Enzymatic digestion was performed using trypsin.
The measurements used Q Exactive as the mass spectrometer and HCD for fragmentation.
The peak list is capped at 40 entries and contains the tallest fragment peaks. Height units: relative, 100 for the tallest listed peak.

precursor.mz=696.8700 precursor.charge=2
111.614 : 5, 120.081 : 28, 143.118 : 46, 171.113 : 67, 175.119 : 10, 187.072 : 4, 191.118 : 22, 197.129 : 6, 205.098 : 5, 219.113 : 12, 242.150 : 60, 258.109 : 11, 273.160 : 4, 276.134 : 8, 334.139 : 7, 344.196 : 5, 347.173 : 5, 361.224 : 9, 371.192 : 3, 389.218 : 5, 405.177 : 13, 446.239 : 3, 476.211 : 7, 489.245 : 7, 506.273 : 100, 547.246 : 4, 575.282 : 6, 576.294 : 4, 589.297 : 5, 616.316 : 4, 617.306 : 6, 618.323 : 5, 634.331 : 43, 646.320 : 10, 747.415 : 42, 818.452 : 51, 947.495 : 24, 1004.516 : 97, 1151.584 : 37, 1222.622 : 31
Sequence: AVAFGEALQPSFR
Certainty: 99%
Formula: C64H97N17O18; Calculated monoisotopic mass: 1391.7197 Da; Matched intensity: 95%; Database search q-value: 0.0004; Precursor neutral mass: 1391.725 Da; Order taken from the database: A1-V2, P10-F12
Explained peaks:
111.614 : 5 = n/a, 120.081 : 28 = immonium F, 143.118 : 46 = a2, 171.113 : 67 = b2, 175.119 : 10 = y1, 187.072 : 4 = int. GE, 191.118 : 22 = int. AF-CO, 197.129 : 6 = n/a, 205.098 : 5 = int. FG, 219.113 : 12 = int. AF, 242.150 : 60 = b3, 258.109 : 11 = int. GEA, 273.160 : 4 = n/a, 276.134 : 8 = int. AFG, 334.139 : 7 = int. FGE, 344.196 : 5 = n/a, 347.173 : 5 = n/a, 361.224 : 9 = a4, 371.192 : 3 = int. GEAL, 389.218 : 5 = b4, 405.177 : 13 = int. AFGE, 446.239 : 3 = b5, 476.211 : 7 = n/a, 489.245 : 7 = y4-NH3, 506.273 : 100 = y4, 547.246 : 4 = n/a, 575.282 : 6 = b6, 576.294 : 4 = y10++, 589.297 : 5 = n/a, 616.316 : 4 = y5-H2O, 617.306 : 6 = y5-NH3, 618.323 : 5 = a7, 634.331 : 43 = y5, 646.320 : 10 = b7, 747.415 : 42 = y6, 818.452 : 51 = y7, 947.495 : 24 = y8, 1004.516 : 97 = y9, 1151.584 : 37 = y10, 1222.622 : 31 = y11